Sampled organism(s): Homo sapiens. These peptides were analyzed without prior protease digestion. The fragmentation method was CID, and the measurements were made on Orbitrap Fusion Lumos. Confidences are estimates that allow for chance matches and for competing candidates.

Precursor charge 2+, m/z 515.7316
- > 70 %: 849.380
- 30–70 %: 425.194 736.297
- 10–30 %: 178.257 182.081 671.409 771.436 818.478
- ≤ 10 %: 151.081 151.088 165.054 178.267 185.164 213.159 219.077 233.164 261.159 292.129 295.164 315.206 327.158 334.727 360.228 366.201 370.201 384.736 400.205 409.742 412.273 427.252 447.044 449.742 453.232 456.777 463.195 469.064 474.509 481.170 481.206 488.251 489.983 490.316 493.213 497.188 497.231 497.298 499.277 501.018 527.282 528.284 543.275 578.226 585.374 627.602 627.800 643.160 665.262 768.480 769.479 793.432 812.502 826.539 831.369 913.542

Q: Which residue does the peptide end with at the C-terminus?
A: Tyrosine [Y].

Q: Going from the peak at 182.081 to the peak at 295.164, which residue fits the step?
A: Gap 113.083: leucine or isoleucine (L/I), residue mass 113.084.

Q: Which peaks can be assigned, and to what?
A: y(1) (182.08); y(2) (295.16); y(3) (366.20); y(4) (453.23); b(5) (578.23); b(6) (665.26); b(7) (736.30); b(8) (849.38); b(8)-H2O (831.37)

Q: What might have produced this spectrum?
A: {"FM[Oxidation]DPASALY": "very strong"}

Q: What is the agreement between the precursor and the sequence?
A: The m/z calculates to 515.7311, so the error is +0.9 ppm.

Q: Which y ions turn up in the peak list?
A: y1, y2, y3 and y4.